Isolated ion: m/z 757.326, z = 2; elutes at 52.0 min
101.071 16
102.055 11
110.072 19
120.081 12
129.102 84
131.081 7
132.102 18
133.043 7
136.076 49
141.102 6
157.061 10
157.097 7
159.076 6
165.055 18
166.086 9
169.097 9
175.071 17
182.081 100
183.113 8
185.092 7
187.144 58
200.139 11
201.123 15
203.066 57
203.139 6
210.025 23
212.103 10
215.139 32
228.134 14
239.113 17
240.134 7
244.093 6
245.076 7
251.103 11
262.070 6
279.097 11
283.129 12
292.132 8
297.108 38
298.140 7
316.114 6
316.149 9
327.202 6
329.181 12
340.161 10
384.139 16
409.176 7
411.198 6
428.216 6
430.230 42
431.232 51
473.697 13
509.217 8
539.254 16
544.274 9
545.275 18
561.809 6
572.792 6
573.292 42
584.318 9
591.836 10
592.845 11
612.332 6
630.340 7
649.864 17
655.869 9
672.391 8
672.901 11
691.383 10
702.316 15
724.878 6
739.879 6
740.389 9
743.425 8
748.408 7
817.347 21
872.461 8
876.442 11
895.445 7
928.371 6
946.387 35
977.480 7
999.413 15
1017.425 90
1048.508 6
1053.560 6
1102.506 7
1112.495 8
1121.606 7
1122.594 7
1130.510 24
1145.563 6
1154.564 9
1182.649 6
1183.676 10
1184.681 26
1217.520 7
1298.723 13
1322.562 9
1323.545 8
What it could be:
#1 THTAQYDEAISDY - 99%
Elemental formula: C65H92N16O26; Calculated monoisotopic mass: 1512.6369 Da; Matched intensity: 37%; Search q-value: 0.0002; Source protein: Bifunctional purine biosynthesis protein ATIC (ATIC, P31939); Protein positions: 180-192; Measured neutral mass: 1512.637 Da
Peak annotations:
182.081,y1
297.108,y2
384.139,y3
239.113,b2
340.161,b3
411.198,b4
539.254,b5
702.316,b6
817.347,b7
409.176,b7++
946.387,b8
473.697,b8++
1017.425,b9
509.217,b9++
1130.510,b10
279.097,y2-H2O
928.371,b8-H2O
999.413,b9-H2O
1112.495,b10-H2O
1102.506,a10
298.140,internal-ISD-H2O
316.114,internal-DEA
316.149,internal-ISD
101.071,immonium Q
102.055,immonium E
110.072,immonium H
136.076,immonium Y

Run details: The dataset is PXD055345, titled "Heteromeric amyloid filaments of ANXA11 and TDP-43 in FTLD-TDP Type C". The specimen is from Homo sapiens. Conditions of this sample: material: prefrontal cortex, sarkosyl-insoluble filament extract; clinical group: FTLD-TDP type C; extract: sarkosyl-insoluble, chymotrypsin digest; fraction: 1. For digestion, chymotrypsin was used. The fragmentation method was HCD, and the measurements were made on Q Exactive Plus.